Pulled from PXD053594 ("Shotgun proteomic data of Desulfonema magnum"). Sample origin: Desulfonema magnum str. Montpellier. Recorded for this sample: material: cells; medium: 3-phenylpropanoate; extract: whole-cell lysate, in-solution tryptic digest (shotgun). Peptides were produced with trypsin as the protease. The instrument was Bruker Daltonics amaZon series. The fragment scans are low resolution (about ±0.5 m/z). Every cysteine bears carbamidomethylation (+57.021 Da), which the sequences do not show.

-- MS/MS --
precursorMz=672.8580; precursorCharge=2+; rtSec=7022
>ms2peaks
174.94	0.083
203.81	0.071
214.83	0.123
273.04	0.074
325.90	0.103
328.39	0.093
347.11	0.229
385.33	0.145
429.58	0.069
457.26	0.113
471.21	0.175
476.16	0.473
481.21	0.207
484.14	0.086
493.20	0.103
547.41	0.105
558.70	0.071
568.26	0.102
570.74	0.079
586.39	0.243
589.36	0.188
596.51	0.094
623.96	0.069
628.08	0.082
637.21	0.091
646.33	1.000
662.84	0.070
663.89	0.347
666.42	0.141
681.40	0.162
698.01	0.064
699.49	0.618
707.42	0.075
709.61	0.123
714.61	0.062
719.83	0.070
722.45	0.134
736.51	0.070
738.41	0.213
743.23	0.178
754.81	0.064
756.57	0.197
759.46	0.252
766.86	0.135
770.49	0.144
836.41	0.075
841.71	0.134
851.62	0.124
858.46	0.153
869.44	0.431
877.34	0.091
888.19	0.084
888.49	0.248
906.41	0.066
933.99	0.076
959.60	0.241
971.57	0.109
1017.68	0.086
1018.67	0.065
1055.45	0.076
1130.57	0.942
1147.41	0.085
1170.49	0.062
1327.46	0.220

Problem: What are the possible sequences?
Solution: TLLEEIGIEGDR (secure)

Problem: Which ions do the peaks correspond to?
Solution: 347.11 (y3), 476.16 (y4), 589.36 (y5), 646.33 (y6), 759.46 (y7), 888.49 (y8), 1130.57 (y10), 328.39 (b3), 457.26 (b4), 586.39 (b5), 699.49 (b6), 756.57 (b7), 869.44 (b8), 1170.49 (b11), 273.04 (y2-17), 568.26 (b5-18), 681.40 (b6-18), 738.41 (b7-18), 851.62 (b8-18), 663.89 (precursor-18^2)

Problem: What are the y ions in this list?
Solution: y3, y4, y5, y6, y7, y8 and y10.

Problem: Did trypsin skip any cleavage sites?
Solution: No.